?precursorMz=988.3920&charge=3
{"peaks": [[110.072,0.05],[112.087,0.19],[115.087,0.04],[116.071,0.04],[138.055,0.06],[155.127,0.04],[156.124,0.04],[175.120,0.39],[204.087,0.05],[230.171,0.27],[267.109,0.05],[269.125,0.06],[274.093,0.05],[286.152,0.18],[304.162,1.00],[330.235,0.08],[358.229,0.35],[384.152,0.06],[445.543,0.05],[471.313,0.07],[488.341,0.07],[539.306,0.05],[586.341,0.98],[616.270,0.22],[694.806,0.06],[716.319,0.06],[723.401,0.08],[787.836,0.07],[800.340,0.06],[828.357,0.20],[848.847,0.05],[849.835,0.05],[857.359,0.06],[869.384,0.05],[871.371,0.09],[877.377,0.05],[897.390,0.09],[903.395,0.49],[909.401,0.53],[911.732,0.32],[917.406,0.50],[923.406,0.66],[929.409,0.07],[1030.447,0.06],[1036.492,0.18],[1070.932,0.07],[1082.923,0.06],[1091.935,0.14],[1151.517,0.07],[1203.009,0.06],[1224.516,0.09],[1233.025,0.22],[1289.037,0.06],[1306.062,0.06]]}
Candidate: (tmt)-QLDHES(ph)DDADREDEERS(ph)QDER
Assignment confidence: high, 99%
Other candidates: nothing close
Mods: a TMT 6/10/11-plex tag on the N-terminus, phosphorylation on S6 and phosphorylation on S17
Molecular formula: C106[13C]4H174N35[15N]O56P2
Calculated mass: 2962.1454 Da
Precursor error: +3.0 ppm
Explained intensity: 47%
Cleavages seen: 6 of 20
From protein: DmX-like protein 2 (Dmxl2, Q8BPN8)
Protein positions: 418-438
Taxon: Mus musculus
Residues whose order the peaks leave open: E5-D19
Annotation:
- immonium H, 110.072
- immonium R-NH3, 112.087
- y1, 175.120
- cleaved tag, 230.171
- internal HE, 267.109
- y2-H2O, 286.152
- y2, 304.162
- a1, 330.235
- b1, 358.229
- b2, 471.313
- b3, 586.341
- y5-H3PO4, 616.270
- b4, 723.401
- b13-H3PO4²⁺, 869.384
- b7-H3PO4, 1036.492
- b8-H3PO4, 1151.517

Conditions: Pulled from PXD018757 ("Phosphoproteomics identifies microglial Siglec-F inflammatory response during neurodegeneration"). The sample was obtained from Mus musculus. Protein cleavage by trypsin. Acquired with HCD fragmentation.